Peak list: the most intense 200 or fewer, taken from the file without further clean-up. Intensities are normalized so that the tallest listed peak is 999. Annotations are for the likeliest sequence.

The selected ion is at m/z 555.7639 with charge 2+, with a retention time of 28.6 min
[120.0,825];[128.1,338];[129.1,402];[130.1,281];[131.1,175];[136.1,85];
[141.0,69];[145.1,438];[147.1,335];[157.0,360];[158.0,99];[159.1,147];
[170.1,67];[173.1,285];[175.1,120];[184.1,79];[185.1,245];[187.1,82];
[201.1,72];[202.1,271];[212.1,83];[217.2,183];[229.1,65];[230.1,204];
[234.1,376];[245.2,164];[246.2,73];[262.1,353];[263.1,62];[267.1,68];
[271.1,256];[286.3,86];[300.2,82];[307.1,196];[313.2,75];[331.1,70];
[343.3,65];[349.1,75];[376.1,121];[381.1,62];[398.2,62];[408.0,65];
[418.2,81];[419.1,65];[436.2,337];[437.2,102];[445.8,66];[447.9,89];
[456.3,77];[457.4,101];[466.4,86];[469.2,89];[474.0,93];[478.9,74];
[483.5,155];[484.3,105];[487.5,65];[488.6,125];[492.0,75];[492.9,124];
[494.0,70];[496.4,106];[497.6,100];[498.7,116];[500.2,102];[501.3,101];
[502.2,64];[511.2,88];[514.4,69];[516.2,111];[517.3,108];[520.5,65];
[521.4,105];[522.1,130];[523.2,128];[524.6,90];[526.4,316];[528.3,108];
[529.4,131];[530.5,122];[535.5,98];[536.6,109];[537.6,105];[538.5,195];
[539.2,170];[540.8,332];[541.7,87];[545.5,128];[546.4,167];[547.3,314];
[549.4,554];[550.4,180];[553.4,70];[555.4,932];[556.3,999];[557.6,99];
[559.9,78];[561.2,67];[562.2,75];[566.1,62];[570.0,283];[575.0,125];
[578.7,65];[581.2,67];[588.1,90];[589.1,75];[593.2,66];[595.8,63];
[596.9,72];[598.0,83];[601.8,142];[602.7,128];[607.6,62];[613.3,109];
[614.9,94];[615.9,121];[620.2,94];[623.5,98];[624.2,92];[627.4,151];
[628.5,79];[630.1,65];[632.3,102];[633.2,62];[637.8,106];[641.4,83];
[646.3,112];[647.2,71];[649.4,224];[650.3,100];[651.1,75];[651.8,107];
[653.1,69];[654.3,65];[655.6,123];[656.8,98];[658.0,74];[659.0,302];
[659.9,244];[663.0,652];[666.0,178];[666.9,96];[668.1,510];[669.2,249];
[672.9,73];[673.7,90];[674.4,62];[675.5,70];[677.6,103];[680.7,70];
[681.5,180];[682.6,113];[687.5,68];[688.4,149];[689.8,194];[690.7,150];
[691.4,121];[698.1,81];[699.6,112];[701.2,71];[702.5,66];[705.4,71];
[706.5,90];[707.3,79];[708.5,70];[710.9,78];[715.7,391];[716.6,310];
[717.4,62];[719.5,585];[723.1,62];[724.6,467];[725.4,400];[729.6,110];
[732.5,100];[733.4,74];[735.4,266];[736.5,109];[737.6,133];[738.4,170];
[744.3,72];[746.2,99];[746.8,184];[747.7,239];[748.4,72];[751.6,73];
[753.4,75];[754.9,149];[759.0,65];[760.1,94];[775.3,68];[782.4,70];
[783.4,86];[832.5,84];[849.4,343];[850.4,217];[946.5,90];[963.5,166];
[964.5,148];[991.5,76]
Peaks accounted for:
mz,ion
549.4,y5
129.1,y1-H2O
234.1,y2 or a2
262.1,b2
849.4,y7
436.2,y4
147.1,y1
735.4,y6
850.4,y7 13C
550.4,y5 13C
963.5,y8
159.1,immonium W
376.1,b3
736.5,y6 13C
437.2,y4 13C
349.1,y3
562.2,b4
Proposed sequence: FNNWLSDSK
How sure: 99%
Mods: none | Mass error: -0.8 ppm | Backbone bonds with an ion: 7 of 8 | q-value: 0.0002 | Source protein: Transcriptional regulator, AraC family (Ccel_0186, B8I4L9) | Protein positions: 252-260 | Protein's organism: Ruminiclostridium cellulolyticum | Precursor neutral mass: 1109.513 Da | Order not shown by the fragments: D7-S8

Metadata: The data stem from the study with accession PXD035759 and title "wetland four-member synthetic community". Experimental condition: organism: Ruminiclostridium cellulolyticum + Desulfovibrio vulgaris + Methanospirillum hungatei + Methanosaeta concilii; strain: H10 + Hildenborough + JF-1 + GP6; material: cells (quad-culture cell pellet); medium: modified VM medium with 10 g/L cellulose. Proteins were subjected to digestion with trypsin. Instrument and fragmentation method: LTQ Orbitrap Elite, HCD. Fragments were measured at unit resolution, so match them within 0.5 m/z.